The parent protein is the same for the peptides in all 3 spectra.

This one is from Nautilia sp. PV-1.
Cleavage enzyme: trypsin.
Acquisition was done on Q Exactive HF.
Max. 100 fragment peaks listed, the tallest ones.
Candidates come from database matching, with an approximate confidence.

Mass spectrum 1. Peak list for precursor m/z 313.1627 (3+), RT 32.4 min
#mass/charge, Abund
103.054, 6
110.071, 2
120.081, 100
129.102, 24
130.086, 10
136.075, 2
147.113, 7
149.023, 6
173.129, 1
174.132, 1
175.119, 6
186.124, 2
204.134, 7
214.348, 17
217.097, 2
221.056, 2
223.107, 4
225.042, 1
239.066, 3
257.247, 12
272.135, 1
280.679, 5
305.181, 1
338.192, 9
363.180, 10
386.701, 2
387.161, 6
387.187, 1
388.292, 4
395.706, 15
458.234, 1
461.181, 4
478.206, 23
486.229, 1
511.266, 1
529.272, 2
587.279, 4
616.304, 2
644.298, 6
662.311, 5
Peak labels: y1+ at 147.113, y2+ at 204.134, y3+ at 305.181, y5++ at 280.679, y6++ at 338.192, y7++ at 395.706, y1-H2O+ at 129.102, y1-NH3+ at 130.086, y2-H2O+ at 186.124, y7-H2O++ at 386.701, int DR at 272.135, int DDR at 387.161, int DDRV at 486.229, immonium F at 120.081
Peptide call: FDDRVTGK
P(correct): 0.99

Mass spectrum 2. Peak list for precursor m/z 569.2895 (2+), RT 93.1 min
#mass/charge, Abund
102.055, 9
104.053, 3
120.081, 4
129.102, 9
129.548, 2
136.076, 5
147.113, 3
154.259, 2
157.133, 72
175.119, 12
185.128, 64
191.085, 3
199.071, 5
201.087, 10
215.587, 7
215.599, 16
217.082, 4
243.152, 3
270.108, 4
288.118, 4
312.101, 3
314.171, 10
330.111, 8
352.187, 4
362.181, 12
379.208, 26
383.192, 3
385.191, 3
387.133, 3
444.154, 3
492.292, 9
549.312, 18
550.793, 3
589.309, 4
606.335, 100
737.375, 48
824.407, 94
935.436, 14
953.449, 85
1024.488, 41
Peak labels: y1+ at 175.119, y3+ at 379.208, y4+ at 492.292, y5+ at 549.312, y6+ at 606.335, y7+ at 737.375, y8+ at 824.407, y9+ at 953.449, y10+ at 1024.488, b2+ at 185.128, b3+ at 314.171, y3-NH3+ at 362.181, y6-NH3+ at 589.309, y9-H2O+ at 935.436, b4-H2O+ at 383.192, a2+ at 157.133, int ES-H2O at 199.071, int AE at 201.087, int ES at 217.082, int AES-H2O at 270.108, int AES at 288.118, immonium E at 102.055, immonium M at 104.053, immonium F at 120.081
Peptide call: LAESMGGIGFR
P(correct): 0.99

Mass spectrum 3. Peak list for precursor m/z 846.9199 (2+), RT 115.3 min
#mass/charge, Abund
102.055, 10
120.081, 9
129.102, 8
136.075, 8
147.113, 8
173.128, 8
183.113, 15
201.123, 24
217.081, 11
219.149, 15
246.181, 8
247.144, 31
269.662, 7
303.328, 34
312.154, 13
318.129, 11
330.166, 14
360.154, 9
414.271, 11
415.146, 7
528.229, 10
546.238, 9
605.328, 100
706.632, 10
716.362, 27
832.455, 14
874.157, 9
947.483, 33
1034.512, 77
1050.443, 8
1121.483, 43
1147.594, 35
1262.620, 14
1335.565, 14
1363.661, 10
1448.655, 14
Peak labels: y1+ at 147.113, y2+ at 246.181, y5+ at 605.328, y7+ at 832.455, y8+ at 947.483, y9+ at 1034.512, y10+ at 1147.594, y11+ at 1262.620, y12+ at 1363.661, b2+ at 201.123, b3+ at 330.166, b5+ at 546.238, y1-H2O+ at 129.102, y6-NH3+ at 716.362, b2-H2O+ at 183.113, b3-H2O+ at 312.154, b5-H2O+ at 528.229, a2+ at 173.128, int SE at 217.081, int FV-CO at 219.149, int FV at 247.144, int SET at 318.129, int PDF at 360.154, immonium E at 102.055, immonium F at 120.081
Peptide call: LSETDLSDVQPDFVK
P(correct): 0.99

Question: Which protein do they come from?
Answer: Acetolactate synthase (ilvB, B9L9A4, Nautilia profundicola).

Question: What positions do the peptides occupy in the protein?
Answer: FDDRVTGK (280-287), LSETDLSDVQPDFVK (487-501), LAESMGGIGFR (502-512).

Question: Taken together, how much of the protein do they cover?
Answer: That is 34 of 565 residues, so 6%.